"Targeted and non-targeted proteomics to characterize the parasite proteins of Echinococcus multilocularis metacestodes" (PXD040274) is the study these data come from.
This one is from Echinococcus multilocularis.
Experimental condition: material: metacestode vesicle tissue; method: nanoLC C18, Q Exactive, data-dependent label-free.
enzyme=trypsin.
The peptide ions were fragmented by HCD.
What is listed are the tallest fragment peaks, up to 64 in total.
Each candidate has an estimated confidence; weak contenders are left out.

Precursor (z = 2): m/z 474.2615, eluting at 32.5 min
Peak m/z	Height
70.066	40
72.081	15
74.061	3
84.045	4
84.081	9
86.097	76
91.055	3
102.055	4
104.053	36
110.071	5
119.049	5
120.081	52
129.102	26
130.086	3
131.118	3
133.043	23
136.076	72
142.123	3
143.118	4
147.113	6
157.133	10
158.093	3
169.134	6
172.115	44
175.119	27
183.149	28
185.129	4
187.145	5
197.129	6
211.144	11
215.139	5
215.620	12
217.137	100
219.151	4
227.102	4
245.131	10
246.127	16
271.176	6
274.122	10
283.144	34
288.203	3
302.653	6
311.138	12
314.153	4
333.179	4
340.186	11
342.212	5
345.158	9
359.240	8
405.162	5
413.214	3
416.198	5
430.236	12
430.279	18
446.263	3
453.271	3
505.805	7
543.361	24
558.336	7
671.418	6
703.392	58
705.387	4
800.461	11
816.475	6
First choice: MIC[Carbamidomethyl]LAALR, secure
Modified residues: carbamidomethylation on C3
Chemical formula: C40H74N12O10S2
Source protein: Serine:threonine protein phosphatase 2A 65 kDa (A0A068Y1G7)
Position in protein: 502-509
Taxon: Echinococcus multilocularis
Measured neutral mass: 946.508 Da
Assignments: 86.097 [imm(L/I)]; 104.053 [imm(M)]; 133.043 [imm(C(cam))]; 158.093 [y1-NH3+]; 175.119 [y1+]; 217.137 [a2+]; 245.131 [b2+]; 271.176 [y2-NH3+]; 288.203 [y2+]; 342.212 [y3-NH3+]; 345.158 [int(C[Carbamidomethyl]LA)]; 359.240 [y3+]; 405.162 [b3+]; 416.198 [int(C[Carbamidomethyl]LAA)]; 430.279 [y4+]; 543.361 [y5+]; 703.392 [y6+]; 816.475 [y7+]